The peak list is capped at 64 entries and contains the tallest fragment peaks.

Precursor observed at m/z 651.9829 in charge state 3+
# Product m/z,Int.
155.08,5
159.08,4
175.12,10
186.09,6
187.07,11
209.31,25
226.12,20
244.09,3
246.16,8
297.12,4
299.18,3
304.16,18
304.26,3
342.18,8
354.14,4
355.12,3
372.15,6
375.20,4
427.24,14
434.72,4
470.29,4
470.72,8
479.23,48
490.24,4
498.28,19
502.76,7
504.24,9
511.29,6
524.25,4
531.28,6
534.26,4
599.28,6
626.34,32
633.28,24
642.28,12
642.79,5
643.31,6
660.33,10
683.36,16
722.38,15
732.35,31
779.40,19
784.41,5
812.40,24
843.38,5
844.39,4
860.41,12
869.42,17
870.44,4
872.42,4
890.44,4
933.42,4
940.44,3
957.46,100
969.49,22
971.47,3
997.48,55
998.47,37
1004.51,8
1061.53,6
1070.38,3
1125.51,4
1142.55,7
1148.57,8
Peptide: RAAQAQGEGQPQVEEEAR
Posterior probability: 99%
Modifications: none | Monoisotopic mass: 1952.9300 Da | Mass error: -1.6 ppm | Cleavages seen: 15 of 17 | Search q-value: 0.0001
What each peak is: internal GE-CO at 159.08; y1 at 175.12; internal QG at 186.09; internal GE at 187.07; internal QP at 226.12; internal GEG at 244.09; y2 at 246.16; b3 at 299.18; b7^2 at 342.18; internal QGEG at 372.15; y3 at 375.20; b4 at 427.24; y8-NH3^2 at 470.72; y8^2 at 479.23; b10-H2O^2 at 490.24; b5 at 498.28; y4 at 504.24; y9-H2O^2 at 534.26; b6 at 626.34; y5 at 633.28; b7 at 683.36; y6 at 732.35; a8 at 784.41; b8 at 812.40; y7-NH3 at 843.38; y7 at 860.41; b9 at 869.42; y8-NH3 at 940.44; y8 at 957.46; a10 at 969.49; b10 at 997.48; y10-NH3 at 1125.51; y10 at 1142.55

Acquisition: Species: Toxoplasma gondii GT1. The sample: material: tachyzoites. The sample was digested using trypsin. Acquisition instrument: Q Exactive.